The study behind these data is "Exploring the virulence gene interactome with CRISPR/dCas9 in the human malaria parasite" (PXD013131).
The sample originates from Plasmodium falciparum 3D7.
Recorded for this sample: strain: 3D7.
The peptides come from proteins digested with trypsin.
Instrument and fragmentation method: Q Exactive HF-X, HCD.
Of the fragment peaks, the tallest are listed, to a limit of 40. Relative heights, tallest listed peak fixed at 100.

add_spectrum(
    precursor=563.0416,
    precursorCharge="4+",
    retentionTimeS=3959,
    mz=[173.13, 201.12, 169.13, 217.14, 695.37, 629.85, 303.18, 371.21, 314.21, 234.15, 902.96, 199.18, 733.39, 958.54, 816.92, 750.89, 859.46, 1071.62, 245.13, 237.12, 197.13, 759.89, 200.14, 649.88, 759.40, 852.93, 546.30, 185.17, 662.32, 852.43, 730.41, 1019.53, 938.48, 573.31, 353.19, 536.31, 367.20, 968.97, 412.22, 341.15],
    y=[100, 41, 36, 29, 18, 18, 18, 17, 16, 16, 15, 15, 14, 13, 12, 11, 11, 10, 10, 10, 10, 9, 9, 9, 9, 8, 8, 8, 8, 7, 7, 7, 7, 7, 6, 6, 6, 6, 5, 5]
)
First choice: TVLMTADQMLNRIEYVHSK (confident)
Chemical formula: C97H161N27O30S2
Error: +1.3 ppm
Protein: Casein kinase I (CK1, Q8IHZ9)
Position in protein: 104-122
Species: Plasmodium falciparum
Residues whose order the peaks leave open: T1-V2, N11-V16, S18-K19
Fragment ions: y2 at 234.15; y3 at 371.21; y9^2 at 573.31; y10^2 at 629.85; y11^2 at 695.37; y12^2 at 759.40; y13^2 at 816.92; y14^2 at 852.43; y15^2 at 902.96; b2 at 201.12; b3 at 314.21; b5 at 546.30; y3-18 at 353.19; y12-17^2 at 750.89; a2 at 173.13; LM-28 internal at 217.14; LM internal at 245.13; y14^2+i at 852.93